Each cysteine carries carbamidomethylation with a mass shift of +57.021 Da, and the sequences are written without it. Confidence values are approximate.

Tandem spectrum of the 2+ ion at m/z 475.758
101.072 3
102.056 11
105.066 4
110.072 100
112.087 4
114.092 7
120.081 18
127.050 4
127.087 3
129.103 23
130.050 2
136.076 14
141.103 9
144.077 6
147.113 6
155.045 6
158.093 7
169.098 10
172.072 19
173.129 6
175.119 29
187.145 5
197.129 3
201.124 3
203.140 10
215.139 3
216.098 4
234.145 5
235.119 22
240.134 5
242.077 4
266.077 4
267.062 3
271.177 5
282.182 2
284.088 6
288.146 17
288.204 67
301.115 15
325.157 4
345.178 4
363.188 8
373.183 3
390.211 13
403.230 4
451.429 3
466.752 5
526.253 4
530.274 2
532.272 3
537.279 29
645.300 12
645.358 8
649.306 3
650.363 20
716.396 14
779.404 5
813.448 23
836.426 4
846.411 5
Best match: HPALEDLR [very high]
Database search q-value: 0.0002; Species: Equus caballus; Cleavage: one end was not made by the enzyme
Labelled peaks: 110.072 is imm H | 288.204 is y2 | 175.119 is y1 | 813.448 is y7 | 235.119 is b2 | 288.146 is b3-H2O | 716.396 is y6 | 645.300 is b6-H2O | 102.056 is imm E | 169.098 is internal-PA | 141.103 is internal-PA-CO | 645.358 is y5 | 158.093 is y1-NH3 | 466.752 is precursor-H2O++ | 271.177 is y2-NH3 | 112.087 is imm R-NH3 | 403.230 is y3 | 526.253 is internal-PALED | 532.272 is y4 | 530.274 is b5-H2O | 282.182 is internal-PAL

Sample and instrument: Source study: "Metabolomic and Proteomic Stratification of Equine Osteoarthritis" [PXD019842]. The sample comes from Equus caballus. The sample: material: synovial fluid; extract: ProteoMiner depleted. Peptides were produced with trypsin as the protease. Recorded on Q Exactive.